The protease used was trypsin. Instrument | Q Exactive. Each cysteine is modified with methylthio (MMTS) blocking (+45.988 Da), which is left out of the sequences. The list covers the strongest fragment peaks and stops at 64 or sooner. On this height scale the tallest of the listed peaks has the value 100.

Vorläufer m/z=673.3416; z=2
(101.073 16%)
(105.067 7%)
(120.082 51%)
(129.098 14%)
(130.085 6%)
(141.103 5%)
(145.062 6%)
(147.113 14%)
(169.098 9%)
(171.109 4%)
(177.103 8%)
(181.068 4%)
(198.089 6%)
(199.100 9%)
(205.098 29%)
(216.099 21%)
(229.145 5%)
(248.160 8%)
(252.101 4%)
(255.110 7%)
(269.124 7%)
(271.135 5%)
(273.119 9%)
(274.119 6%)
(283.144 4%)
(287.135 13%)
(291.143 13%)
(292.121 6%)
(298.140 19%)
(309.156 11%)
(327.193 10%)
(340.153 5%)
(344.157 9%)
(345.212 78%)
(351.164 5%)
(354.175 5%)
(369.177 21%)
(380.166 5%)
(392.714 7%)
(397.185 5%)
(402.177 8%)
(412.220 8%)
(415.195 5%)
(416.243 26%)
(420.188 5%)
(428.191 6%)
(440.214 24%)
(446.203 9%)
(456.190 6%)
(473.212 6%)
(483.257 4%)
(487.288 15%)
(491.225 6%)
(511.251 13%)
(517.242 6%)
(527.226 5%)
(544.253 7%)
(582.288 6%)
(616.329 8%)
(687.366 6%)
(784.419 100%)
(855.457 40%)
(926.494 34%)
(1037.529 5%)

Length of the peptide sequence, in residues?
Number of residues: 14.

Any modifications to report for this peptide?
No, none.

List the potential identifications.
1. FGSQAAPAEAAPTK	0.99

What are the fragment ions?
y8	784.419
y3	345.212
immonium F	120.082
y9	855.457
y10	926.494
b2	205.098
internal PAEAA	440.214
internal APAE	369.177
internal SQ	216.099
internal PAE	298.140
y5	487.288
y1	147.113
internal SQA	287.135
internal GSQA	344.157
internal AP	169.098
internal GSQ	273.119
b4-H2O	402.177
y2	248.160
a2	177.103
y6	616.329
internal SQA-H2O	269.124
b6-H2O	544.253
y8^2	392.714
internal GSQ-H2O	255.110
internal SQ-H2O	198.089
b5	491.225
b5-H2O	473.212
y7	687.366
internal GS	145.062
b3-H2O	274.119
y1-NH3	130.085
b4	420.188
y11-NH3	1037.529
internal AP-CO	141.103

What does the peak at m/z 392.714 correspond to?
m/z 392.714 is due to y8^2, that is, the last 8 residues (PAEAAPTK), charge 2+.